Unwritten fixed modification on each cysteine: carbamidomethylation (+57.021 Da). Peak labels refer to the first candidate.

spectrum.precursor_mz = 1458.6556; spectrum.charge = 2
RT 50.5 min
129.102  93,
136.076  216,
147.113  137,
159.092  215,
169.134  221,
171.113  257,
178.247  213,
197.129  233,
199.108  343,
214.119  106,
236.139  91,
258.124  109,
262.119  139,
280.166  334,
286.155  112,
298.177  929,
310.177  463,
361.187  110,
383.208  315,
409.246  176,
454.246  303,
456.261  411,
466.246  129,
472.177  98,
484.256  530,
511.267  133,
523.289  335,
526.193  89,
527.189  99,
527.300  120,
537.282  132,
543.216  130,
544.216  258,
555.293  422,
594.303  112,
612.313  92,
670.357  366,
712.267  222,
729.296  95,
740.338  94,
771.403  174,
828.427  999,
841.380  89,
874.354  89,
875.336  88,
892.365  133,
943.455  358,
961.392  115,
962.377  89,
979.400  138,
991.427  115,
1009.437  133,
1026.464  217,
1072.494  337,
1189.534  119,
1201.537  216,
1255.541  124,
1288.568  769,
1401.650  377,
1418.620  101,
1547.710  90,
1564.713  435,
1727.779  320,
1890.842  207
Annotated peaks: y1 (147.113), y2 (310.177), y3 (409.246), y4 (523.289), y5 (670.357), y6 (771.403), y7 (828.427), y8 (943.455), y9 (1072.494), y10 (1201.537), y11 (1288.568), y12 (1401.650), y13 (1564.713), y14 (1727.779), y15 (1890.842), b2 (199.108), b3 (298.177), b4 (484.256), b5 (555.293), b6 (612.313), b8 (841.380), b10 (1026.464), b11 (1189.534), y1-H2O (129.102), b3-H2O (280.166), b4-H2O (466.246), b5-H2O (537.282), b6-H2O (594.303), b10-NH3 (1009.437), a2 (171.113), a4 (456.261), a5 (527.300), PV-CO internal (169.134), PV internal (197.129), NV internal (214.119), WA internal (258.124), FN internal (262.119), VW internal (286.155), FNV internal (361.187), PVW internal (383.208), PVWA internal (454.246), PVWAG internal (511.267), immonium Y (136.076), immonium W (159.092)
Suggested sequence: TPVWAGNDNAYYYLSEEDGTFNVYK (confidence 0.99)
Modified residues: none
Chemical formula: C134H182N30O44
Matched intensity: 83%
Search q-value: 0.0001
Measured neutral mass: 2915.297 Da
Residues whose order the peaks leave open: T1-P2, N7-D8, N9-A10

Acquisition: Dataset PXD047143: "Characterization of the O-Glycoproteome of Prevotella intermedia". The sample was sourced from Prevotella intermedia ATCC 25611 = DSM 20706. Conditions of this sample: strain: ATCC 25611. The peptides come from proteins digested with trypsin. The mass spectrometer was Orbitrap Fusion Lumos.